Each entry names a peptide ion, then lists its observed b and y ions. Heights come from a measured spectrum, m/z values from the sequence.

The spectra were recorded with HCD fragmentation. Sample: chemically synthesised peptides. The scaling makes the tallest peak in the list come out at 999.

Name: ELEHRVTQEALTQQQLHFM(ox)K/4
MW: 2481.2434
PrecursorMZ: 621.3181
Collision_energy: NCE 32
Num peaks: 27
147.113 254 y1
243.134 185 b2
294.148 187 y2
410.213 72 y6 2+
441.217 572 y3
474.242 178 y7 2+
497.254 221 y12 3+
497.259 221 b8 2+
538.271 97 y8 2+
561.781 376 b9 2+
578.276 570 y4
588.795 999 y9 2+
597.299 924 b10 2+
645.337 304 y10 2+
653.841 466 b11 2+
658.679 72 y16 3+
680.856 82 y11 2+
681.352 86 b17 3+
691.360 373 y5
704.365 571 b12 2+
704.365 571 y17 3+
745.377 84 y12 2+
747.380 428 y18 3+
768.394 253 b13 2+
819.418 308 y6
947.477 210 y7
1176.583 90 y9

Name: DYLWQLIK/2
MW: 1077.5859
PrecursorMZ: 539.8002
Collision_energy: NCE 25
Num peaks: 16
147.113 213 y1
260.197 99 y2
279.098 890 b2
344.213 9 y5 2+
373.281 82 y3
392.182 197 b3
400.755 212 y6 2+
482.287 33 y7 2+
501.340 192 y4
578.261 31 b4
687.419 999 y5
706.320 18 b5
800.503 919 y6
819.404 59 b6
932.488 24 b7
963.566 5 y7

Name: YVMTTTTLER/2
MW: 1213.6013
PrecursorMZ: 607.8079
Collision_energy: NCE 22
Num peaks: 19
175.119 33 y1
263.139 839 b2
304.162 30 y2
394.180 113 b3
411.222 5 y7 2+
417.246 29 y3
476.742 236 y8 2+
495.227 79 b4
518.293 57 y4
526.276 21 y9 2+
596.275 24 b5
619.341 160 y5
697.323 9 b6
720.389 218 y6
798.370 3 b7
821.436 394 y7
952.477 999 y8
1040.497 5 b9
1051.545 39 y9

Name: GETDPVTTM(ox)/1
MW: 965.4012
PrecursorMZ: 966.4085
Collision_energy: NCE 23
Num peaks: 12
166.053 54 y1
267.101 34 y2
368.149 285 y3
403.146 71 b4
467.217 13 y4
500.199 52 b5
564.270 999 y5
599.267 775 b6
679.297 137 y6
700.315 666 b7
780.344 96 y7
801.362 621 b8

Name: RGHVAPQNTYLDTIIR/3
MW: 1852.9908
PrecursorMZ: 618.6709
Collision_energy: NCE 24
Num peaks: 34
175.119 8 y1
225.632 2 b4 2+
261.151 8 b5 2+
288.203 33 y2
309.677 3 b6 2+
351.189 5 b3
365.727 1 y6 2+
373.706 21 b7 2+
401.287 3 y3
430.728 25 b8 2+
447.258 2 y7 2+
450.257 12 b4
481.252 39 b9 2+
497.782 3 y8 2+
502.335 12 y4
521.294 87 b5
562.783 15 b10 2+
617.362 35 y5
618.347 999 b6
618.833 350 y10 2+
619.325 205 b11 2+
667.359 64 y11 2+
676.839 5 b12 2+
702.878 7 y12 2+
727.363 4 b13 2+
730.446 48 y6
746.406 9 b7
860.449 7 b8
893.509 33 y7
961.496 4 b9
994.557 13 y8
1108.600 16 y9
1124.560 2 b10
1236.658 1 y10

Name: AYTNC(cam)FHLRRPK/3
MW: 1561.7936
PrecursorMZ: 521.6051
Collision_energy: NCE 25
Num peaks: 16
147.113 3 y1
235.108 113 b2
244.166 2 y2
278.688 1 y4 2+
335.230 4 y5 2+
336.155 17 b3
403.759 10 y6 2+
450.198 1 b4
477.293 18 y7 2+
504.224 1 b8 2+
557.309 43 y8 2+
610.229 1 b5
614.330 165 y9 2+
664.854 999 y10 2+
708.851 4 b11 2+
746.385 67 y11 2+

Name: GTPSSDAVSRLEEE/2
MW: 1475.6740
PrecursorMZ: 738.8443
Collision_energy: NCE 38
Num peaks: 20
148.060 212 y1
159.076 185 b2
256.129 17 b3
277.103 67 y2
343.161 25 b4
406.146 18 y3
430.193 109 b5
519.230 28 y4
659.810 120 y12 2+
675.331 147 y5
762.363 712 y6
861.431 492 y7
932.468 855 y8
958.459 51 b10
1047.495 400 y9
1071.543 8 b11
1134.527 765 y10
1200.585 40 b12
1221.559 999 y11
1318.612 267 y12

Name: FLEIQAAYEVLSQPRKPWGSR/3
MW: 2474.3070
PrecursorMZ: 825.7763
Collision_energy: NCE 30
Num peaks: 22
175.119 76 y1
261.160 635 b2
390.202 642 b3
492.280 37 y8 2+
503.286 86 b4
556.310 36 y9 2+
599.826 70 y10 2+
602.305 39 y5
631.345 50 b5
656.368 70 y11 2+
702.382 56 b6
705.902 121 y12 2+
730.399 46 y6
770.423 209 y13 2+
773.419 26 b7
851.955 447 y14 2+
887.473 651 y15 2+
922.992 935 y16 2+
987.021 999 y17 2+
1043.563 585 y18 2+
1108.085 558 y19 2+
1164.627 29 y20 2+

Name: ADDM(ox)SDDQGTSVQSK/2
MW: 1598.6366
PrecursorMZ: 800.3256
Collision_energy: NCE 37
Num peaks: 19
147.113 224 y1
187.071 307 b2
234.145 836 y2
302.098 999 b3
362.203 716 y3
449.134 158 b4
461.272 336 y4
536.166 49 b5
548.304 579 y5
649.352 191 y6
651.193 58 b6
706.373 692 y7
766.220 48 b7
834.432 157 y8
894.278 22 b8
949.458 274 y9
1064.485 214 y10
1139.379 14 b11
1151.517 328 y11

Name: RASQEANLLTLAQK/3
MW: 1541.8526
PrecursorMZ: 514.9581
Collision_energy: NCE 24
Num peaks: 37
147.113 45 y1
158.092 1 b3 2+
222.122 16 b4 2+
228.146 17 b2
230.150 3 y4 2+
275.171 43 y2
280.674 37 y5 2+
286.643 132 b5 2+
315.178 18 b3
322.162 171 b6 2+
337.216 78 y6 2+
346.208 139 y3
379.183 215 b7 2+
393.758 40 y7 2+
435.725 519 b8 2+
443.236 127 b4
450.779 24 y8 2+
459.293 185 y4
486.298 7 y9 2+
492.267 40 b9 2+
542.791 66 b10 2+
550.819 1 y10 2+
560.340 999 y5
572.279 438 b5
599.333 4 b11 2+
634.852 7 b12 2+
643.316 234 b6
673.424 723 y6
698.881 2 b13 2+
757.359 567 b7
786.508 152 y7
870.443 227 b8
900.551 164 y8
971.588 15 y9
983.527 14 b9
1084.575 6 b10
1100.631 2 y10

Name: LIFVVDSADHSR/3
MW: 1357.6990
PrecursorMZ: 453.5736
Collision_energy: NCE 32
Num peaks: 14
175.119 353 y1
227.175 406 b2
336.657 187 y6 2+
394.170 211 y7 2+
399.210 447 y3
443.704 351 y8 2+
493.239 195 y9 2+
514.237 188 y4
566.773 144 y10 2+
585.274 128 y5
672.306 489 y6
787.333 832 y7
886.401 999 y8
985.470 138 y9

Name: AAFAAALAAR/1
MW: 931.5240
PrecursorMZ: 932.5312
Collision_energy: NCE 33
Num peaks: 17
143.081 34 b2
175.119 785 y1
246.156 103 y2
290.150 447 b3
317.193 125 y3
361.187 579 b4
430.277 105 y4
432.224 891 b5
501.314 98 y5
503.261 999 b6
572.352 55 y6
616.345 419 b7
643.389 56 y7
687.382 189 b8
758.420 44 b9
790.457 29 y8
861.494 22 y9